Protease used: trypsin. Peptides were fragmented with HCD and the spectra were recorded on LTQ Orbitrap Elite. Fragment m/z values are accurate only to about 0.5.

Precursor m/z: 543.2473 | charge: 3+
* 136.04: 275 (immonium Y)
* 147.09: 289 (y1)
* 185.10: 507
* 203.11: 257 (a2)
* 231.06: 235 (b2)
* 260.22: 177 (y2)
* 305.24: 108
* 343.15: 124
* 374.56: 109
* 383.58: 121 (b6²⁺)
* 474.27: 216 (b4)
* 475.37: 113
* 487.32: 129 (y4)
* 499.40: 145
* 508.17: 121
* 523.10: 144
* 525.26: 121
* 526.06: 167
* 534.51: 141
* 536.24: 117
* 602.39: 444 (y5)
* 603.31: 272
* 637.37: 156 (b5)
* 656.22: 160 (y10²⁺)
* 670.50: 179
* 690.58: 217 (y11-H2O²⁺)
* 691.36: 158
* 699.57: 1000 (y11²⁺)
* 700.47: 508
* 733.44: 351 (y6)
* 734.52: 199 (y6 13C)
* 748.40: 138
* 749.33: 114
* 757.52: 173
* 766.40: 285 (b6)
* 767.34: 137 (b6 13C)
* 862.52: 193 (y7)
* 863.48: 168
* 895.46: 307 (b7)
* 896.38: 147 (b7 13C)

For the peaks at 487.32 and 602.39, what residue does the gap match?
gap=115.07; residue=aspartate (D); residue mass=115.03

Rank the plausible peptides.
#1 DDSRYEEMDNLIK, probability 99%

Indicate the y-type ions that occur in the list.
y1, y2, y4, y5, y6, y7, y10 and y11.

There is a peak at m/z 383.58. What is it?
The peak at m/z 383.58 comes from b6²⁺, that is, the first 6 residues (DDSRYE), charge 2+.